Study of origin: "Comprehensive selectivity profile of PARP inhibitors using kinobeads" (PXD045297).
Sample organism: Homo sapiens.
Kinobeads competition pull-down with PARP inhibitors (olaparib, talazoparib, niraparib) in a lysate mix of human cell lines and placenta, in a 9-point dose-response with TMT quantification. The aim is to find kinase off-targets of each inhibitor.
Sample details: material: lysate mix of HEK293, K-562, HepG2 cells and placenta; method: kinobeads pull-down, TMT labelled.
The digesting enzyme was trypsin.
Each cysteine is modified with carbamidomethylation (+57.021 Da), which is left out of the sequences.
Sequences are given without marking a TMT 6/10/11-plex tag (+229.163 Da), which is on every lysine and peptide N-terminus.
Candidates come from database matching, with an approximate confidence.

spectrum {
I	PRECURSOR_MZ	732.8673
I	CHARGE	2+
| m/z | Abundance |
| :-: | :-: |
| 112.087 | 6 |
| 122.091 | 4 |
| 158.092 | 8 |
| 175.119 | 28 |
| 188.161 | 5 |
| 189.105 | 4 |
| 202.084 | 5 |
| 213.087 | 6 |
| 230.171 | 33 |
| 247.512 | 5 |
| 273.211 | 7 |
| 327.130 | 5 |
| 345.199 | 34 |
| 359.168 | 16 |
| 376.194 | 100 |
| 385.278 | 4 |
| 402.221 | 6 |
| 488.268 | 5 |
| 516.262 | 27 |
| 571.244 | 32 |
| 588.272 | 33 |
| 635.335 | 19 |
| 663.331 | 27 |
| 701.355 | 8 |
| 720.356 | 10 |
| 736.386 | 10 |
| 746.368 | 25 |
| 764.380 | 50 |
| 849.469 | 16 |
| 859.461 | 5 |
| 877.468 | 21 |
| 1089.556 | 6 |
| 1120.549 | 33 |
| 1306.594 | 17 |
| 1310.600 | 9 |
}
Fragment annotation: 175.119 y1+ | 376.194 y3+ | 588.272 y5+ | 701.355 y6+ | 1120.549 y10+ | 345.199 b1+ | 402.221 b2+ | 516.262 b3+ | 663.331 b4+ | 764.380 b5+ | 877.468 b6+ | 1089.556 b8+ | 158.092 y1-NH3+ | 359.168 y3-NH3+ | 571.244 y5-NH3+ | 746.368 b5-H2O+ | 859.461 b6-H2O+ | 488.268 a3+ | 635.335 a4+ | 736.386 a5+ | 849.469 a6+ | 202.084 int(NS) | 213.087 int(PD) | 327.130 int(PDN) | 112.087 imm R-NH3 | 230.171 cleaved tag
Leading candidate: DGNFTIPDNSR [high, 99%]
Mods: only the fixed ones
Calculated mass: 1463.7208 Da
Precursor error: -0.5 ppm
Matched intensity: 90%
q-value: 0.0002
Observed mass: 1463.720 Da
Peptide ends: one end was not made by the enzyme
Residues the ladder does not order: P7-D8, N9-S10